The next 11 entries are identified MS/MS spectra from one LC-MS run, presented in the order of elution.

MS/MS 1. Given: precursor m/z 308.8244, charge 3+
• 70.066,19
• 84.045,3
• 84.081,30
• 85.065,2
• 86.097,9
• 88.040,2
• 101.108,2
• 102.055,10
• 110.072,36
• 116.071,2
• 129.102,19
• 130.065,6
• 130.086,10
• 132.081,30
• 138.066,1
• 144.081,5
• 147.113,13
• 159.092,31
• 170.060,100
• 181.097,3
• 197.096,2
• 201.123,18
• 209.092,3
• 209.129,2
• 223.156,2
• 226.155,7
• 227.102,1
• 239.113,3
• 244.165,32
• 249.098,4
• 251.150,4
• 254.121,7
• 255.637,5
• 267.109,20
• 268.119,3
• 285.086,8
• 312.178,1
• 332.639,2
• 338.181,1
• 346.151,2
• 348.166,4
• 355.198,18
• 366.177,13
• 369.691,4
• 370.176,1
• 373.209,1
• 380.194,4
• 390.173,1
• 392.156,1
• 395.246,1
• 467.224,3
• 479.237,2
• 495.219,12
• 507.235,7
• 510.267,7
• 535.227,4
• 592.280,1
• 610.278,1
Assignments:
y_1 +K 147.11
y_2 +P 244.17
y_3 +E 373.21
y_4 +H 510.27
y_4^2 255.64
y_5^2 +L 312.18
y_6^2 +D 369.69
y_1-H2O 129.10
y_1-NH3 130.09
y_2-H2O 226.16
y_3-H2O 355.20
internal DLH 366.18
internal LHE 380.19
internal DLHE 495.22
immonium P 70.07
immonium E-H2O 84.05
immonium K-NH3 84.08
immonium L/I 86.10
immonium D 88.04
immonium K 101.11
immonium E 102.06
immonium H 110.07
immonium W 159.09
Match: WDLHEPK (secure, 99%)
Chemical formula: C43H61N11O12 | Bonds covered: 6 of 6 | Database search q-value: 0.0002

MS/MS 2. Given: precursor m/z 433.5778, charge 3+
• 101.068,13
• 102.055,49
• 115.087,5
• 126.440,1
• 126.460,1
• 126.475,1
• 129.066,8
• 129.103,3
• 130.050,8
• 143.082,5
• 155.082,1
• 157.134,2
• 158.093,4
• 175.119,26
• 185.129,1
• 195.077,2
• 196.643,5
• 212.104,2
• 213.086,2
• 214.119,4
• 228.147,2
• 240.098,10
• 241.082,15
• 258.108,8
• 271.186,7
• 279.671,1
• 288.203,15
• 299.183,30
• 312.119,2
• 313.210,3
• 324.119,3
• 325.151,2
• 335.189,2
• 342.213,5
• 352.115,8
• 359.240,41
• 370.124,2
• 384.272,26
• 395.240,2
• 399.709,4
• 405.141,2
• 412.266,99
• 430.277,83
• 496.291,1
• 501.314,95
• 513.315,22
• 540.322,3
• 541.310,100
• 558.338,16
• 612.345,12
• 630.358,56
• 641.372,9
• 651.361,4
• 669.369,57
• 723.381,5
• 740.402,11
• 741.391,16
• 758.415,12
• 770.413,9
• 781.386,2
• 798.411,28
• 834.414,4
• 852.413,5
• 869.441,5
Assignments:
y_1 +R 175.12
y_2 +L 288.20
y_3 +A 359.24
y_4 +A 430.28
y_5 +A 501.31
y_6 +E 630.36
y_7 +Q 758.42
b_2 +RA 228.15
b_3 +A 299.18
b_4 +L 412.27
b_5 +E 541.31
b_6 +Q 669.37
b_6^2 335.19
b_7 +E 798.41
b_7^2 399.71
b_8 +A 869.44
y_1-NH3 158.09
y_3-NH3 342.21
y_6-H2O 612.35
y_7-H2O 740.40
y_7-NH3 741.39
b_4-NH3 395.24
b_6-H2O 651.36
b_7-NH3 781.39
b_8-NH3 852.41
a_3 271.19
a_4 384.27
a_5 513.32
a_6 641.37
a_7 770.41
internal AA-CO 115.09
internal AA 143.08
internal AL-CO 157.13
internal AL 185.13
internal AAA 214.12
internal EQ-H2O 240.10
internal EQ 258.11
immonium E 102.06
Match: RAALEQEAAALR (secure, 99%)
Chemical formula: C54H95N19O18 | Bonds covered: 10 of 11 | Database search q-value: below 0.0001

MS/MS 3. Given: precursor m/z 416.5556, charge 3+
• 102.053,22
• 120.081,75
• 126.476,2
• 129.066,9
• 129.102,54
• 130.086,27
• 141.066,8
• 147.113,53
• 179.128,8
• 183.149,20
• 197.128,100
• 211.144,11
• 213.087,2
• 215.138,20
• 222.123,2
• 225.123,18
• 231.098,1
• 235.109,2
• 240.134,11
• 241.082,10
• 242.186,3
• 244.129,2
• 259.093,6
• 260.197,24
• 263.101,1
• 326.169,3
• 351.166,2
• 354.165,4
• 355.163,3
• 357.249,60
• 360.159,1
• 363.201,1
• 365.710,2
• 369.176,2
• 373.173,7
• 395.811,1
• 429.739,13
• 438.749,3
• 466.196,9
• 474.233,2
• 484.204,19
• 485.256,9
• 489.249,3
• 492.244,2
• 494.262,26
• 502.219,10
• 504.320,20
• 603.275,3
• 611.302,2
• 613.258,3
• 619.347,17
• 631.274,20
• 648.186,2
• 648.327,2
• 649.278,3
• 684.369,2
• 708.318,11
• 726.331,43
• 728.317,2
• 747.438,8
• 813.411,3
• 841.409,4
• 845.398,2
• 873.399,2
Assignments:
y_1 +K 147.11
y_2 +L 260.20
y_3 +P 357.25
y_3^2 179.13
y_4 +F 504.32
y_5 +D 619.35
y_6 +K 747.44
y_7^2 +E 438.75
y_1-H2O 129.10
y_1-NH3 130.09
y_2-H2O 242.19
y_6-NH3^2 365.71
y_7-H2O^2 429.74
y_8-H2O^2 494.26
b_2-H2O 225.12
b_3-H2O 354.17
b_5-H2O 611.30
b_6-H2O 726.33
b_7-H2O 873.40
a_1 102.05
a_2 215.14
internal PL-CO 183.15
internal PL 211.14
internal EE-CO 231.10
internal DF-CO 235.11
internal EE-H2O 241.08
internal KD 244.13
internal EE 259.09
internal DF 263.10
internal EKD-H2O 355.16
internal EKD 373.17
immonium F 120.08
Match: ELEEKDFPLK (secure, 99%)
Chemical formula: C57H90N12O19 | Bonds covered: 7 of 9 | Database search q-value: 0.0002

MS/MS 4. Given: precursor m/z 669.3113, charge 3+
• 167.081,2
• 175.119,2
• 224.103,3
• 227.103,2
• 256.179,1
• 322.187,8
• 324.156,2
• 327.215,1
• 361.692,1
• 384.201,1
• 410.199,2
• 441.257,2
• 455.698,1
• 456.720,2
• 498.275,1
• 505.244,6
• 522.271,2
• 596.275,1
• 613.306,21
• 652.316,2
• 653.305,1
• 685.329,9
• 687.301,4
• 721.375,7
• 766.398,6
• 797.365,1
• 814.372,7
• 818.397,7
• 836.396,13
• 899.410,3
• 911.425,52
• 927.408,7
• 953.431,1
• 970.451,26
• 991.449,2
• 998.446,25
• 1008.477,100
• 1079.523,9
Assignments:
y_1 +R 175.12
y_2 +F 322.19
y_4 +AE 522.27
y_5 +Y 685.33
y_6 +E 814.37
y_7 +P 911.43
y_8 +P 1008.48
y_9 +A 1079.52
b_2 +RV 256.18
b_3 +A 327.22
b_4 +N 441.26
b_5 +G 498.28
b_6 +D 613.31
b_9 +GPC[+57.0215] 927.41
b_10 +A 998.45
y_4-NH3 505.24
y_8-NH3 991.45
b_6-NH3 596.28
b_7-H2O 652.32
b_7-NH3 653.31
b_9-NH3^2 455.70
a_9 899.41
a_10 970.45
internal PE 227.10
internal PPE 324.16
internal PPEYAE 687.30
Match: RVANGDGPC[+57.0215]APPEYAEFR (secure, 99%)
Chemical formula: C86H128N26O28S | Bonds covered: 13 of 17 | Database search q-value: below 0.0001

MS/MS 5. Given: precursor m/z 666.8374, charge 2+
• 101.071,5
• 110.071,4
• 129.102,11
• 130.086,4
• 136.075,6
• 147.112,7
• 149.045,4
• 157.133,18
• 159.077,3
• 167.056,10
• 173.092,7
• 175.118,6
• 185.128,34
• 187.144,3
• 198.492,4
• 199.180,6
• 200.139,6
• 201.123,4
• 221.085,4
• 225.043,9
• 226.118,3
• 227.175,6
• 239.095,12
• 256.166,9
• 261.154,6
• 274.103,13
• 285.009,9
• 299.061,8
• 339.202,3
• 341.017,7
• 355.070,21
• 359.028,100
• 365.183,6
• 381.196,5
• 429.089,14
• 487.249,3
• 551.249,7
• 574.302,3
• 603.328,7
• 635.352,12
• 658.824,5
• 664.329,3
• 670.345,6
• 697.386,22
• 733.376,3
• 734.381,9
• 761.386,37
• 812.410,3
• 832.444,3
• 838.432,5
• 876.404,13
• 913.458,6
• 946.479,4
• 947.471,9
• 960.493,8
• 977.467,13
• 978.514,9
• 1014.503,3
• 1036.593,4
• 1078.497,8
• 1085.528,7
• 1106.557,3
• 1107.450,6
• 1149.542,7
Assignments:
y_1 +K 147.11
y_7 733.38
y_8 +V 832.44
y_9 +N 946.48
b_2 +SA 159.08
b_3 +D 274.10
y_1-H2O 129.10
y_1-NH3 130.09
Match: SADINVTAEVEGK (probable, 90%)
Chemical formula: C55H93N15O23 | Bonds covered: 6 of 12 | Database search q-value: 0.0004

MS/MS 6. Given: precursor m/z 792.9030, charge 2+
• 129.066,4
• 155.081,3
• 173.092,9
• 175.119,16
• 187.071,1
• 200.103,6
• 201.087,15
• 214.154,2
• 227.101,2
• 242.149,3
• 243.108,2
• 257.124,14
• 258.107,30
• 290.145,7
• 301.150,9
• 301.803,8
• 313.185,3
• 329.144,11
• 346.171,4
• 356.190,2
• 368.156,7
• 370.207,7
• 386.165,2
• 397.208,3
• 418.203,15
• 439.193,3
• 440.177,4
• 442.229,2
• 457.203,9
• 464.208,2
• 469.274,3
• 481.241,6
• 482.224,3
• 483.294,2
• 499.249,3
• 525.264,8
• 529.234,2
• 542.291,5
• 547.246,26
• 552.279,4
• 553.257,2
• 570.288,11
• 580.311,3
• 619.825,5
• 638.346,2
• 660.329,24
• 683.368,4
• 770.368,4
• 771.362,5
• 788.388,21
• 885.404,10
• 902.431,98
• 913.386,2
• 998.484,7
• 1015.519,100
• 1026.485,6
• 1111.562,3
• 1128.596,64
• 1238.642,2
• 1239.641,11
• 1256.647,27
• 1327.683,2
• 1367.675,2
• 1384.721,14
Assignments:
y_1 +R 175.12
y_2 +D 290.15
y_3 +Q 418.20
y_4 +E 547.25
y_5 +I 660.33
y_6 +Q 788.39
y_7 +N 902.43
y_8 +L 1015.52
y_9 +L 1128.60
y_10 +Q 1256.65
y_11 +A 1327.68
y_12 +G 1384.72
b_2 +AE 201.09
b_3 +G 258.11
b_4 +A 329.14
b_5 +Q 457.20
b_6 +L 570.29
b_7 +L 683.37
y_4-H2O 529.23
y_6-NH3 771.36
y_7-NH3 885.40
y_8-NH3 998.48
y_9-NH3 1111.56
y_10-H2O 1238.64
y_10-H2O^2 619.83
b_5-H2O 439.19
b_5-NH3 440.18
b_6-H2O 552.28
b_6-NH3 553.26
a_2 173.09
a_4 301.15
a_6 542.29
internal GA 129.07
internal EG 187.07
internal AQ 200.10
internal QL-CO 214.15
internal QL 242.15
internal NQ 243.11
internal GAQ 257.12
internal AQL 313.19
internal LNQ 356.19
internal GAQL 370.21
internal EGAQ 386.17
internal QLLN 469.27
internal QIEQ 499.25
Match: AEGAQLLNQIEQDR (secure, 99%)
Chemical formula: C65H109N21O25 | Bonds covered: 12 of 13 | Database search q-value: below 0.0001

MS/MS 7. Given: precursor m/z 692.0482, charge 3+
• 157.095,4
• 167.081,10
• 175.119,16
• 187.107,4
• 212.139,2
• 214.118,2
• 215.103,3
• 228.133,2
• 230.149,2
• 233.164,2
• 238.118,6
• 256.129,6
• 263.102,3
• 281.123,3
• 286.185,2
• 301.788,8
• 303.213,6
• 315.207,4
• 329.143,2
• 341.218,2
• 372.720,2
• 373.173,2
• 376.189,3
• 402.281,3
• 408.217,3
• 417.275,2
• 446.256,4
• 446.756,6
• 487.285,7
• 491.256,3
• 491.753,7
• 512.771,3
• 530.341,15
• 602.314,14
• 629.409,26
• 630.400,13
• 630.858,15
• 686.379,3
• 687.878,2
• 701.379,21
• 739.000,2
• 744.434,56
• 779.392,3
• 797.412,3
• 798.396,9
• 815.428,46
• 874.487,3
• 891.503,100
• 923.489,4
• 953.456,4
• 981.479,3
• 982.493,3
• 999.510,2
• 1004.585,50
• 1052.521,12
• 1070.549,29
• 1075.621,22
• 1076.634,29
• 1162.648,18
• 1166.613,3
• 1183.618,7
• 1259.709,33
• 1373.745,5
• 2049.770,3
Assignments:
y_1 +R 175.12
y_2 +K 303.21
y_3 +V 402.28
y_4 +Q 530.34
y_5 +V 629.41
y_5^2 315.21
y_6 +D 744.43
y_6^2 372.72
y_7 +F 891.50
y_7^2 446.26
y_8 +L 1004.59
y_9 +A 1075.62
y_10 +S 1162.65
y_11 +P 1259.71
y_12 +N 1373.75
b_2 +KT 230.15
b_5 +TGV 487.29
b_6 +D 602.31
b_7 +V 701.38
b_8 +N 815.43
b_8^2 408.22
b_10 +PS 999.51
b_11 +A 1070.55
b_12 +L 1183.62
y_2-NH3 286.19
y_7-NH3 874.49
b_2-H2O 212.14
b_3-H2O^2 157.10
b_8-H2O 797.41
b_8-NH3 798.40
b_10-NH3 982.49
b_10-H2O^2 491.26
b_11-H2O 1052.52
b_12-NH3 1166.61
precursor-NH3^3 686.38
internal VD-CO 187.11
internal VN 214.12
internal VD 215.10
internal VQ 228.13
internal PSA-H2O 238.12
internal PSA 256.13
internal FD 263.10
internal DVN 329.14
internal TGVD 373.17
y_9 13C 1076.63
Match: KTTGVDVNPSALFDVQVKR (secure, 99%)
Chemical formula: C91H152N26O29 | Bonds covered: 15 of 18 | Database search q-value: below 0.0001

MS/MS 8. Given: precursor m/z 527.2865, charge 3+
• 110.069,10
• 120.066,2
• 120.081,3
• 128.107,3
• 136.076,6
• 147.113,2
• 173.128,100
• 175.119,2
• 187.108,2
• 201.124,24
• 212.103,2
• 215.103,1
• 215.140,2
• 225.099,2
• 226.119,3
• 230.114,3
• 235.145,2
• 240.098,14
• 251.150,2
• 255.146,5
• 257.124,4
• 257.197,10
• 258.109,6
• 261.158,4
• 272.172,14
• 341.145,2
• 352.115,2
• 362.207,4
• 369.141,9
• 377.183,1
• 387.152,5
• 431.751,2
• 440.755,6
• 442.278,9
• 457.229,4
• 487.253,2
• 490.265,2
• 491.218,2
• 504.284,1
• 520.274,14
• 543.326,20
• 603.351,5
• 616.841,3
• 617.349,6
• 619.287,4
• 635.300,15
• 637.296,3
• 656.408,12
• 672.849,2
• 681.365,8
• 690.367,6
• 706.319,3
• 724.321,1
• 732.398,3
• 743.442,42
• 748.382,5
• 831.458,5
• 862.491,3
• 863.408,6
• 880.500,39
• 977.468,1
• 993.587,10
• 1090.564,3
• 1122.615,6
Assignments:
y_1 +R 175.12
y_2 +P 272.17
y_4 +GI 442.28
y_5 +T 543.33
y_6 +I 656.41
y_7 +S 743.44
y_8 +H 880.50
y_8^2 440.76
y_9 +I 993.59
y_12^2 +EQE 690.37
b_2 +SL 201.12
y_2-NH3 255.15
y_8-H2O 862.49
y_8-H2O^2 431.75
y_11-H2O^2 616.84
y_12-H2O^2 681.37
a_2 173.13
internal IT 215.14
internal HS 225.10
internal EQ-CO 230.11
internal EQ-H2O 240.10
internal IH 251.15
internal EQ 258.11
internal EQE-H2O 369.14
internal EQE 387.15
Match: SLEQEIHSITGIPR (secure, 99%)
Chemical formula: C68H114N20O23 | Bonds covered: 9 of 13 | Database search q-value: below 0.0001
Likely also present: VDKFLIDLDGTTNK, 3+, precursor 526.95. Ions: y_1 147.11, b_2 215.10, y_2 261.16, b_4 490.27, y_5 520.27, b_5 603.35, y_6 635.30, y_7 748.38, b_7 831.46, y_8 863.41

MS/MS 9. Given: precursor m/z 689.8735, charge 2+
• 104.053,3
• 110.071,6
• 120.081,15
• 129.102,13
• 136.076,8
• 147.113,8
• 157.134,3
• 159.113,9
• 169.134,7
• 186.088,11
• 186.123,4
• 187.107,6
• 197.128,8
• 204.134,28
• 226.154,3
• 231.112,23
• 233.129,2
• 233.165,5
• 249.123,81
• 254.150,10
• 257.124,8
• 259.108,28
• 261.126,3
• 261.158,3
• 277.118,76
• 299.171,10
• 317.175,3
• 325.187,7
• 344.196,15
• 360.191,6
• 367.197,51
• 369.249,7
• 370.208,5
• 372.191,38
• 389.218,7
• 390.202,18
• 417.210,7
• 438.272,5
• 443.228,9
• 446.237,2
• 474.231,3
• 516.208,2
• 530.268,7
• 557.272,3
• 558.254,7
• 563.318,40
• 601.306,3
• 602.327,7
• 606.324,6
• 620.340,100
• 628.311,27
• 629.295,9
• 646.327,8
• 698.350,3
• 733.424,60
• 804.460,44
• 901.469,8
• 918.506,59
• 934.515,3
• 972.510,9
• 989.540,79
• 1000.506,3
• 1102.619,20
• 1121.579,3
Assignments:
y_1 +K 147.11
y_2 +G 204.13
y_3 +Y 367.20
y_5 +PV 563.32
y_6 +G 620.34
y_7 +L 733.42
y_8 +A 804.46
y_9 +N 918.51
y_10 +A 989.54
y_11 +I 1102.62
b_2 +EF 277.12
b_3 +I 390.20
y_1-H2O 129.10
y_2-H2O 186.12
y_2-NH3 187.11
y_9-NH3 901.47
y_10-NH3 972.51
b_2-H2O 259.11
b_3-H2O 372.19
b_4-H2O 443.23
b_5-H2O 557.27
b_5-NH3 558.25
b_6-H2O 628.31
b_6-NH3 629.30
a_2 249.12
internal PV-CO 169.13
internal AN 186.09
internal PV 197.13
internal FI-CO 233.17
internal GPV 254.15
internal ANA 257.12
internal FI 261.16
internal IAN 299.17
internal PVY 360.19
internal IANA 370.21
internal GPVY 417.21
internal FIAN 446.24
immonium F 120.08
immonium Y 136.08
Match: EFIANALGPVYGK (secure, 99%)
Chemical formula: C65H99N15O18 | Bonds covered: 10 of 12 | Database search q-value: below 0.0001

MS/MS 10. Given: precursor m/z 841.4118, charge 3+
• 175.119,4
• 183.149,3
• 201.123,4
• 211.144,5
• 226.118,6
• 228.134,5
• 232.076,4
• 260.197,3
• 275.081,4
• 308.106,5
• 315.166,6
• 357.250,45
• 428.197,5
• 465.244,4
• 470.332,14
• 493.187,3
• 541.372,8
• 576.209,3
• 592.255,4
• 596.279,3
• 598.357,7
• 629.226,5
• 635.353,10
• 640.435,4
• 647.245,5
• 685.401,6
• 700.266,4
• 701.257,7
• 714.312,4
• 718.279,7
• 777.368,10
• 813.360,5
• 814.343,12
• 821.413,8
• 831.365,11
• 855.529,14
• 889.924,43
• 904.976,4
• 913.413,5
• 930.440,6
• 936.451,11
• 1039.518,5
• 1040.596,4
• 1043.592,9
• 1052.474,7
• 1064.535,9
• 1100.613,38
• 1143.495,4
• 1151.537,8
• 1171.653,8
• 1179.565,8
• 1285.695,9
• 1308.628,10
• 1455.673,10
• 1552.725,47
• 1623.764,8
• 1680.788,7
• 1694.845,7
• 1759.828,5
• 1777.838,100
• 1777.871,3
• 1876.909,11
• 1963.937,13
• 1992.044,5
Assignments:
y_2 +LK 260.20
y_3 +P 357.25
y_4 +L 470.33
y_5 +A 541.37
y_6 +V 640.44
y_8 +SQ 855.53
y_10 +GM 1043.59
y_11 +G 1100.61
y_12 +A 1171.65
y_13 +N 1285.70
b_2 +AC[+57.0215] 232.08
b_5 +ENT 576.21
b_6 +A 647.25
b_7 +A 718.28
b_8 +I 831.37
b_9 +V 930.44
b_7-H2O 700.27
b_7-NH3 701.26
b_8-H2O 813.36
b_8-NH3 814.34
b_9-NH3 913.41
internal FC[+57.0215]NA 493.19
Match: AC[+57.0215]ENTAAIVFC[+57.0215]NAGGMSQVALPLK (secure, 99%)
Chemical formula: C107H176N30O34S3 | Bonds covered: 16 of 23 | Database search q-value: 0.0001
Likely also present: GGLSMLSVPGAPFEDKDADEALFR, 3+, precursor 841.41. Ions: y_1 175.12, b_3 228.13, b_4 315.17, y_5 635.35, y_7 821.41, y_9 1064.54, y_10 1179.57, y_12 1455.67, y_13 1552.73, y_14 1623.76, y_15 1680.79, y_16 1777.84, y_17 1876.91, y_18 1963.94

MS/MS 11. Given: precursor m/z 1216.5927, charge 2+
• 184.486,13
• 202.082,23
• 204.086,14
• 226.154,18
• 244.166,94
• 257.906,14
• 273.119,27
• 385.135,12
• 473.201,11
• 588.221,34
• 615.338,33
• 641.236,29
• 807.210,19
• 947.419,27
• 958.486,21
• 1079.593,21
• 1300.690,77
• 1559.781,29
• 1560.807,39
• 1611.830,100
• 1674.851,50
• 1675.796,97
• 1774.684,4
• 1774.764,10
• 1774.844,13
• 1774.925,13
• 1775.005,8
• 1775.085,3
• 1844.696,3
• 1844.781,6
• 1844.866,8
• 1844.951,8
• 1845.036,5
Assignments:
y_2 +PK 244.17
y_5 +EEL 615.34
y_14 1674.85
y_16 +AV 1844.95
b_2 +SN 202.08
b_3 +A 273.12
b_5 +EA 473.20
b_6 +D 588.22
y_2-H2O 226.15
b_4-NH3 385.14
Match: SNAEADAVDLM[+15.9949]SELEIIEELPK (probable, 90%)
Chemical formula: C103H170N24O41S | Bonds covered: 7 of 21 | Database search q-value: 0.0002

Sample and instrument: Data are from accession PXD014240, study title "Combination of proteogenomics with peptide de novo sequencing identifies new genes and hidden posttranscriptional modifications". Taxonomy: Sordaria macrospora. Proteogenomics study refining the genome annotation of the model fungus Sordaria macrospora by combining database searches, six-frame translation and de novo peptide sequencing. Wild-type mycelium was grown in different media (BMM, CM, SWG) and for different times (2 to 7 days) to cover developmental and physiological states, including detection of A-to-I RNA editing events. Recorded for this sample: strain: R19027 (wild type); genotype: wild type; genome: PRJNA391581; material: mycelium; time: 7 days; medium: BMM liquid medium; method: trypsin digestion, pH 8. Enzymatic digestion was performed using trypsin.